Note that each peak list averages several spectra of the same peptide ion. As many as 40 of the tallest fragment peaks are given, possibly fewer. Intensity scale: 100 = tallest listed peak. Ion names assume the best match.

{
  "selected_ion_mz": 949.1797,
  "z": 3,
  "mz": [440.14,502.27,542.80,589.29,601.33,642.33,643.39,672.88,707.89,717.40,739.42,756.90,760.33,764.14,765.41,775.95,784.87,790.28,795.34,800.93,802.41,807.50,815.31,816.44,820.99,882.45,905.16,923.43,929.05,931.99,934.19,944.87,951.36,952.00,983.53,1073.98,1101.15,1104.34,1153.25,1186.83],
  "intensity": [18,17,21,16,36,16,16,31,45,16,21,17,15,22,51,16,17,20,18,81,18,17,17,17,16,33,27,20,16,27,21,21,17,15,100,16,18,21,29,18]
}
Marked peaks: y9 = 983.53; y6 = 601.33; y5 = 502.27
First choice: LLDGLEGPPPAALVADAYVPWVVGVGNR (prob. 60%)

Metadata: The sample was prepared from Zea mays. Fragmentation type: CID.